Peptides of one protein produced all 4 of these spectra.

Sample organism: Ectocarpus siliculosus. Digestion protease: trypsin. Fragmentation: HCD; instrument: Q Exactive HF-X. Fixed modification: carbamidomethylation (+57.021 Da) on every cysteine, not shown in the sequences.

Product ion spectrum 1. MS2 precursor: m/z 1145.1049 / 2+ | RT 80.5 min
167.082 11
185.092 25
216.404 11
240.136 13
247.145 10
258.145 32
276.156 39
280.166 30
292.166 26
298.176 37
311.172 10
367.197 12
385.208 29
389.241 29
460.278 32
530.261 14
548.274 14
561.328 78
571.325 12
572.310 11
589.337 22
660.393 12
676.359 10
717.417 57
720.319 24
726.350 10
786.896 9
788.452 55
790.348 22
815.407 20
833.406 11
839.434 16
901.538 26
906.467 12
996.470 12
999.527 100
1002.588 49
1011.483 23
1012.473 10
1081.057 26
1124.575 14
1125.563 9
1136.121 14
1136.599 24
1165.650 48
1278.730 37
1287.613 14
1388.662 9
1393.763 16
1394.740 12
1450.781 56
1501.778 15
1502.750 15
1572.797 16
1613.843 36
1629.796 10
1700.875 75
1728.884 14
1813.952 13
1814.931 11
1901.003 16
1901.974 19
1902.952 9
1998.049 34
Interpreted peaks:
ion	m/z
int. PS-H2O	167.08
int. PS	185.09
y2-H2O	258.15
y2	276.16
int. PSI-H2O	280.17
b2	292.17
int. PSI	298.18
int. PSIS	385.21
y3	389.24
y4	460.28
int. PSISY	548.27
y5	561.33
b5-H2O	571.33
b5-NH3	572.31
b5	589.34
y6	660.39
b6	676.36
y7	717.42
b14++	786.90
y8	788.45
b15++	815.41
b7	839.43
y9	901.54
b17-H2O++	906.47
y19++	999.53
y10	1002.59
b9	1011.48
y20++	1081.06
b10	1124.58
precursor-NH3++	1136.60
y11	1165.65
y12	1278.73
b11	1287.61
b12	1388.66
y13	1393.76
y14	1450.78
b13	1501.78
b14	1572.80
y15	1613.84
y16	1700.88
b16	1728.88
y17	1813.95
y19	1998.05
Call: KYPSISYGDLYTLAGVTAIEK - 99%

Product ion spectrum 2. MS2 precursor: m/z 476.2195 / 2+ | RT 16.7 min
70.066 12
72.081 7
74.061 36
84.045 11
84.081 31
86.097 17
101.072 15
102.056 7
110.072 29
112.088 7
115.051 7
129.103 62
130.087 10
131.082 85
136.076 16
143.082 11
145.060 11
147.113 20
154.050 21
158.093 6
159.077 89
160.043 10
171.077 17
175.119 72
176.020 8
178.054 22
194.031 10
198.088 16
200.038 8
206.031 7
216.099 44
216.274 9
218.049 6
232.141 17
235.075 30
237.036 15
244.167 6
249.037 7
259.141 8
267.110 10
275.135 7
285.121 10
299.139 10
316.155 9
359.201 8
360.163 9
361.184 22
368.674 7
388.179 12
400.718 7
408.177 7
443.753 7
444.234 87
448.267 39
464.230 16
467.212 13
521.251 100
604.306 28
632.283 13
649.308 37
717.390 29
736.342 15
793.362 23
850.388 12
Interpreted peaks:
ion	m/z
a1	74.06
imm Q-NH3	84.05
imm Q	101.07
imm R-NH3	112.09
int. GG	115.05
a2	131.08
int. GS	145.06
y1-NH3	158.09
b2	159.08
y1	175.12
b3-H2O	198.09
b3	216.10
b4-H2O	285.12
y6-H2O++	316.16
y7-NH3++	360.16
y7++	368.67
y8-H2O++	388.18
y4	464.23
precursor-H2O++	467.21
y5	521.25
y6-NH3	632.28
y6	649.31
y7	736.34
y8	793.36
y9	850.39
Call: TGGSQGGTMR - 99%

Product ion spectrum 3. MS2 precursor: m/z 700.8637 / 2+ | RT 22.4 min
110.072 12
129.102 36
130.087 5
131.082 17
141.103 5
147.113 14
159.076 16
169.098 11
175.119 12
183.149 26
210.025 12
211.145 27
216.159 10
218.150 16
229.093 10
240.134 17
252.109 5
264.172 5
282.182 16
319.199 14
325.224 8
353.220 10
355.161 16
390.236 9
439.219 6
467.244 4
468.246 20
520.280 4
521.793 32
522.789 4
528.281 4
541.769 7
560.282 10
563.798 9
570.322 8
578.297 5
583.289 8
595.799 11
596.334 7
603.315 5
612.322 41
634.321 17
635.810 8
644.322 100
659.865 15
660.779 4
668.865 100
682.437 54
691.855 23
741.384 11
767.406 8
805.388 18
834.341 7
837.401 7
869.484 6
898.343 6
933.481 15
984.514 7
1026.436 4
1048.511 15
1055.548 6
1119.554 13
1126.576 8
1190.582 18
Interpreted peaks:
ion	m/z
y1-H2O	129.10
y1-NH3	130.09
int. PA-CO	141.10
y1	147.11
int. PA	169.10
a2	183.15
b2	211.15
y2	218.15
int. PAA	240.13
b3-H2O	264.17
b3	282.18
y3	319.20
a4	325.22
b4	353.22
int. PAAD	355.16
y4	390.24
y9++	467.24
b5	468.25
y11-CH4SO++	528.28
b11++	541.77
y11++	560.28
y12-CH4SO++	563.80
y6-CH4SO	570.32
b12-H2O++	583.29
y12++	595.80
b6	596.33
y13-CH4SO++	612.32
y6	634.32
y13-NH3++	635.81
y13++	644.32
precursor-CH4SO++	668.87
precursor-H2O++	691.86
b8	767.41
y8	805.39
y9-CH4SO	869.48
y9	933.48
y10-CH4SO	984.51
y10	1048.51
y11-CH4SO	1055.55
y11	1119.55
y12	1190.58
Call: LPAADKGNPM[+15.9949]ATAK - 99%

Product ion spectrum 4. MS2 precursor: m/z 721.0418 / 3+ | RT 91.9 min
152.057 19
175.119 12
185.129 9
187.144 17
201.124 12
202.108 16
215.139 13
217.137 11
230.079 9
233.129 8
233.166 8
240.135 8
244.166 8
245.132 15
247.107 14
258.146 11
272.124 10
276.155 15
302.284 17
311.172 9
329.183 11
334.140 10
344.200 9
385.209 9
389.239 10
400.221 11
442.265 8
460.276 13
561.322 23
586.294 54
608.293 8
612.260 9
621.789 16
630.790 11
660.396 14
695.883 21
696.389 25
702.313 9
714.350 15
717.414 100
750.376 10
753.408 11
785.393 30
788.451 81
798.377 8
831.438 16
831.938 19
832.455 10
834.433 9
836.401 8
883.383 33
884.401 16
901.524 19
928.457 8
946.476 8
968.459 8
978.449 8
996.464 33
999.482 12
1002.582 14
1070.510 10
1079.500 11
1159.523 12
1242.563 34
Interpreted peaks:
ion	m/z
int. LA	185.13
int. TL-CO	187.14
int. SI	201.12
int. TL	215.14
a2	233.13
y2-H2O	258.15
y2	276.16
int. AGVT	329.18
int. PSIS	385.21
y3	389.24
y4-H2O	442.27
y4	460.28
y5	561.32
y6	660.40
y7	717.41
y8	788.45
b8	883.38
b9-H2O	978.45
b9	996.46
y10	1002.58
b10	1159.52
b11-H2O	1242.56
Call: YPSISYGDLYTLAGVTAIEK - 99%
Another precursor seems to contribute: MLVGMVDTVFADVAQPDQAR, 3+, precursor 721.69. Ions: y1 175.12, b2 245.13, b3 344.20, y5 586.29, y6 714.35, y7 785.39, b9 946.48, y9 999.48

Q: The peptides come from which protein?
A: Cytochrome c peroxidase, mitochondrial (Esi_0009_0009, D8LTK5).

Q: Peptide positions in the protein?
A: TGGSQGGTMR (132-141), KYPSISYGDLYTLAGVTAIEK (167-187), YPSISYGDLYTLAGVTAIEK (168-187), LPAADKGNPMATAK (213-226).

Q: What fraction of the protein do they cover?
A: The sequence coverage is 45 of 357 residues, equal to 13%.